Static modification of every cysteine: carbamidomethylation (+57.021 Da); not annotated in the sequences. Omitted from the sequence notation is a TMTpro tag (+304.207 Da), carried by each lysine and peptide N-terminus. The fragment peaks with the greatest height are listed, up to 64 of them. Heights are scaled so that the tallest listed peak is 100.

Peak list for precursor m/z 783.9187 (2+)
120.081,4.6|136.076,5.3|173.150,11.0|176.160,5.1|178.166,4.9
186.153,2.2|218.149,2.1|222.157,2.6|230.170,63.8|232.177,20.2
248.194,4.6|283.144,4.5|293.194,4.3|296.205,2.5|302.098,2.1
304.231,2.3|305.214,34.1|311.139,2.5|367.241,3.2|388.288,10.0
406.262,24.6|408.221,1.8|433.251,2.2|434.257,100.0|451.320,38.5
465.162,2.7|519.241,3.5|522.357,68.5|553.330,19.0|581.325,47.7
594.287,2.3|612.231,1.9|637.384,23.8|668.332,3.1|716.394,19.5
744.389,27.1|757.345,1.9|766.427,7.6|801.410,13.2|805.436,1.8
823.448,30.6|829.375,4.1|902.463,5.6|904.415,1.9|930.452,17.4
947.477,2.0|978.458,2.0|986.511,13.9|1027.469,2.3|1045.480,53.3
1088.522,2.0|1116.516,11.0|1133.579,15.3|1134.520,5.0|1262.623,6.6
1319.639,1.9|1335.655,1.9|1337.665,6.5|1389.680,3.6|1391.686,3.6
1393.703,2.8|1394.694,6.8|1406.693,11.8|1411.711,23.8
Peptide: EFYGEDAK
Confidence: high, 99%
Next best: none close
Mods: only the fixed ones; Monoisotopic mass: 1565.8223 Da; Precursor error: +0.4 ppm; Share of listed intensity explained: 71%; Cleavages seen: 7 of 7; Source protein: Aldehyde dehydrogenase, dimeric NADP-preferring (ALDH3A1, P30838); Neutral mass: 1565.823 Da
Identified fragments: immonium F (120.081), immonium Y (136.076), internal FY-CO (283.144), internal GED (302.098), tag ion (305.214), internal FY (311.139), a1 (406.262), b1 (434.257), y1 (451.320), internal YGED (465.162), y2 (522.357), a2 (553.330), b2 (581.325), y3 (637.384), a3 (716.394), b3 (744.389), y4 (766.427), b4 (801.410), y5-H2O (805.436), y5 (823.448), a5 (902.463), b5 (930.452), y6 (986.511), b6-H2O (1027.469), b6 (1045.480), a7 (1088.522), b7 (1116.516), y7 (1133.579)

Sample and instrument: Material from Homo sapiens was analysed. The study profiled the effects of 46 drugs and 8 tool compounds with different levels of liver-injury concern on the secretome of HepaRG hepatocyte-like cells, using TMT-based proteomics. Intracellular thermal proteome profiling was used to link dysregulated mechanisms to extracellular markers. Recorded for this sample: strain: HepaRG. The digestion used trypsin.